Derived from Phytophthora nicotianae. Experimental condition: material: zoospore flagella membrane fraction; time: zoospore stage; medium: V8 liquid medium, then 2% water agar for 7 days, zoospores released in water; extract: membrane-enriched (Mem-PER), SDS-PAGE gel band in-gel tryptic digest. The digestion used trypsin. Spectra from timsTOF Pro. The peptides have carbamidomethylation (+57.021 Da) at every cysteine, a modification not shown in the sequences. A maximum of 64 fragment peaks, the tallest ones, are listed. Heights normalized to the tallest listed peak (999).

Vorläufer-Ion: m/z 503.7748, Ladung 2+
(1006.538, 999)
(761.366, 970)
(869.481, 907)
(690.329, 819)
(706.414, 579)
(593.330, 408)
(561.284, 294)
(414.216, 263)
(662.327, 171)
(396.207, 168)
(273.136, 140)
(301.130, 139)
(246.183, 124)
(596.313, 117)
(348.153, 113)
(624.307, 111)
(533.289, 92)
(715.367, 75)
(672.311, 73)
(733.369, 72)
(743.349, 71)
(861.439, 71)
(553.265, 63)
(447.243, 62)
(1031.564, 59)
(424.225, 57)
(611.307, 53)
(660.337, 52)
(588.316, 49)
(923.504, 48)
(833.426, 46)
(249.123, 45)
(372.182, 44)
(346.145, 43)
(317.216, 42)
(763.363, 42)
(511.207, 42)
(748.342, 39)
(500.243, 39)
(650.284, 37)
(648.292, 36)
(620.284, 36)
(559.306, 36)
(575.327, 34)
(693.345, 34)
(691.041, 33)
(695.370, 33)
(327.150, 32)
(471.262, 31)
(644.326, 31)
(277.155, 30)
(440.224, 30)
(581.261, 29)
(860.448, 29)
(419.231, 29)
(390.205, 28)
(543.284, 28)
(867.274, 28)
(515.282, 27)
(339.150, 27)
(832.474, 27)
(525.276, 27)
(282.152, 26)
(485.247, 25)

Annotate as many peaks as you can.
y2 +VK 246.183
y3 +A 317.216
y5 +FE 593.330
y6 +I 706.414
y7 +Y 869.481
b2 +HY 301.130
b3 +I 414.216
b4 +F 561.284
b5 +E 690.329
b6 +A 761.366
y5-H2O 575.327
b3-H2O 396.207
b5-H2O 672.311
b6-H2O 743.349
b6-H2O^2 372.182
a2 273.136
a4 533.289
a6 733.369
parent 1006.538
int YI 277.155
int IFE 390.205
int YIF 424.225
int YIFE 553.265

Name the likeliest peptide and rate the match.
HYIFEAVK
Chance of being right: 0.99

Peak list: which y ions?
y2, y3, y5, y6 and y7.

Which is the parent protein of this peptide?
Argininosuccinate synthase (AM588_10002006, A0A0W8CZD1), residues 76 to 83 (shared; other genes: 1).

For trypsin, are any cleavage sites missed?
No missed cleavages.

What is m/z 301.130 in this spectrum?
m/z 301.130 is assigned as b2, that is, the first 2 residues (HY), charge 1+.